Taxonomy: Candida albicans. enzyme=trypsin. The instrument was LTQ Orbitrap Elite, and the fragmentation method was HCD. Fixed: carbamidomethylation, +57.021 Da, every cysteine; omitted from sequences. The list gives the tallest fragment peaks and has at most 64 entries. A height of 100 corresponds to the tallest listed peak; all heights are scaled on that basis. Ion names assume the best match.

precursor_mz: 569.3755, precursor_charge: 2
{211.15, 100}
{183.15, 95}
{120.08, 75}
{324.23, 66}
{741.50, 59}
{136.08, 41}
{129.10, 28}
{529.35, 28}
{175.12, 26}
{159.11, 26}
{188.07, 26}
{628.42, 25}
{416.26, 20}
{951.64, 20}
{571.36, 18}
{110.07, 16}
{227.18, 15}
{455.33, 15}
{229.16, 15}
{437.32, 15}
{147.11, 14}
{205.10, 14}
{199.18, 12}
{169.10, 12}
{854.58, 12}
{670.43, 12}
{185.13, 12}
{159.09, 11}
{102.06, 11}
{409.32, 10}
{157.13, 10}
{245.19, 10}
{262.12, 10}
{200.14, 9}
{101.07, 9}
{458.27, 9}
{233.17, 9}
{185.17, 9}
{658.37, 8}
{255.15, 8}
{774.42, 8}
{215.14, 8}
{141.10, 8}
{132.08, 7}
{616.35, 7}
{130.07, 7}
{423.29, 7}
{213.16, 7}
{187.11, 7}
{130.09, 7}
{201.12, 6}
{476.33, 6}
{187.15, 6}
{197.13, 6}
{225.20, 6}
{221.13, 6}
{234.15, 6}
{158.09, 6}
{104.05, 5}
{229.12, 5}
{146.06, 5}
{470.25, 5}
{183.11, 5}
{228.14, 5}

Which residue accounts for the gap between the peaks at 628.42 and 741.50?
That is a gap of 113.08, so it matches leucine or isoleucine (L/I) (residue mass 113.08).

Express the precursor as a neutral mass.
By the relation M = (m/z − 1.00728) × 2, M is 1136.736 Da.

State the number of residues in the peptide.
It has 11 residues.

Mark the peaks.
175.12: y1
416.26: y4
529.35: y5
628.42: y6
741.50: y7
854.58: y8
951.64: y9
476.33: y9^2+
187.11: b2
158.09: y1-NH3
169.10: b2-H2O
159.11: a2
324.23: internal PIL

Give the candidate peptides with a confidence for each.
#1 SVPILVLGAIR (99%)

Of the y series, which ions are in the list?
y1, y4, y5, y6, y7, y8 and y9.

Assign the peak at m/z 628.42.
The ion at m/z 628.42 is y6, corresponding to the last 6 residues (VLGAIR), charge 1+.

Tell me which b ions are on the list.
b2.